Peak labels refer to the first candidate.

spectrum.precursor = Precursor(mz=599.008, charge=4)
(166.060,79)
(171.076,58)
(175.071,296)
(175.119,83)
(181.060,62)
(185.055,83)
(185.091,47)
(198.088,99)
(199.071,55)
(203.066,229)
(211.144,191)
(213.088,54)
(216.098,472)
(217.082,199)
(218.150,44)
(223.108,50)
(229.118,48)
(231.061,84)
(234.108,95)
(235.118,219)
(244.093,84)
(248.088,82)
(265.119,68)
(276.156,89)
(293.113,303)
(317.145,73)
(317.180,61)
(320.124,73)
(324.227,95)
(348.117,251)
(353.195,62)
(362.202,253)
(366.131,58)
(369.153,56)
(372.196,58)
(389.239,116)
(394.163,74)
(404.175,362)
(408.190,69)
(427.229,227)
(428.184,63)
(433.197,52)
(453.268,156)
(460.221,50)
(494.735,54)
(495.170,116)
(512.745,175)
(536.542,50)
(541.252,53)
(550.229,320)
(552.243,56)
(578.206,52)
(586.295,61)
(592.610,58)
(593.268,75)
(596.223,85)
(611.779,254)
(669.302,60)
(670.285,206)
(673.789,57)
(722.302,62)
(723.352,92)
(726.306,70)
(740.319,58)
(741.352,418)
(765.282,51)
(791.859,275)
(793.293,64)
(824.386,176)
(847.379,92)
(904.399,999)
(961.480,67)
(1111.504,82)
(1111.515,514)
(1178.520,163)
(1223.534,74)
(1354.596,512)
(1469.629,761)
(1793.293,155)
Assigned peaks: 234.108 -> y2, 362.202 -> y3, 586.295 -> y5, 723.352 -> y6, 512.745 -> y9++, 1111.515 -> y10, 1354.596 -> y12, 1469.629 -> y13, 791.859 -> y14++, 203.066 -> b2, 366.131 -> b3, 495.170 -> b4, 596.223 -> b5, 216.098 -> y2-H2O, 217.082 -> y2-NH3, 611.779 -> y11-NH3++, 726.306 -> y13-H2O++, 847.379 -> y15-NH3++, 185.055 -> b2-H2O, 348.117 -> b3-H2O, 578.206 -> b5-H2O, 793.293 -> b7-H2O, 175.071 -> a2, 229.118 -> LD internal, 231.061 -> DD internal, 244.093 -> DQ internal, 265.119 -> YE-CO internal, 293.113 -> YE internal, 317.145 -> TSQ internal, 353.195 -> SHK internal, 394.163 -> YET internal
Possible sequences: {"DSYETSQLDDQSAETHSHKQS": 0.99}
Calculated mass: 2392.0051 Da | Bonds covered: 13 of 20 | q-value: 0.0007 | Taxon: Homo sapiens | Precursor neutral mass: 2392.003 Da | Cleavage: one end was not made by the enzyme

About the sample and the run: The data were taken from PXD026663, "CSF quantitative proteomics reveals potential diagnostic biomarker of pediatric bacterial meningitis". The sample originates from Homo sapiens. Sample conditions: material: cerebrospinal fluid. Digested with trypsin. Recorded on Q Exactive. Fragment m/z values are singly charged equivalents where a charge could be assigned, and as recorded otherwise.